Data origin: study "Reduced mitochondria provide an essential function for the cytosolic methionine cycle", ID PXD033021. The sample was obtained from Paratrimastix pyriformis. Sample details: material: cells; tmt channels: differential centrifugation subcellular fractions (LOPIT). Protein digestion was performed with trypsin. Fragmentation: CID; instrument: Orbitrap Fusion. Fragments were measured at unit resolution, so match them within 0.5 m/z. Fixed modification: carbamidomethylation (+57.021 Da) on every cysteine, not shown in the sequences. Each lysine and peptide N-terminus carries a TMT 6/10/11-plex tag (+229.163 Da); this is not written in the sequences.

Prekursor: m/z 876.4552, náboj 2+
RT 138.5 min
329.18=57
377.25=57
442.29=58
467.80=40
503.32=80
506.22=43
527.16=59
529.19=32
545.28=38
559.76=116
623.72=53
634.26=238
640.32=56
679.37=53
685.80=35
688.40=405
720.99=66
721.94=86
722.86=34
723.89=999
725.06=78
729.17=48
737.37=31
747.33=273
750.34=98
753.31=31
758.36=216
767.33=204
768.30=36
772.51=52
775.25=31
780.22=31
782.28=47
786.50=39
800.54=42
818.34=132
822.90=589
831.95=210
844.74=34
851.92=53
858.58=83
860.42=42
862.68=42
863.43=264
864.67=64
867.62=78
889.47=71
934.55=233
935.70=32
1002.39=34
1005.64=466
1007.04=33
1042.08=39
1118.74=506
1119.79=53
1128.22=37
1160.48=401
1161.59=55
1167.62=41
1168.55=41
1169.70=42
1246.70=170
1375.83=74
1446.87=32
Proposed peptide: FQSSAIAALQEASEA (98%)
Molecular formula: C73[13C]4H123N18[15N]O27
Mass error: +1.0 ppm
Backbone bonds with an ion: 10 of 14
Peak annotations: 1118.74 b9 | 1005.64 b8 | 1160.48 y12 | 747.33 y7 | 863.43 b6 | 634.26 y6 | 934.55 b7 | 1246.70 b10 | 818.34 y8 | 750.34 b5 | 867.62 precursor-H2O++ | 1375.83 b11 | 889.47 y9 | 1161.59 y12 isotope | 679.37 b4 | 1119.79 b9 isotope | 506.22 y5 | 935.70 b7 isotope | 1446.87 b12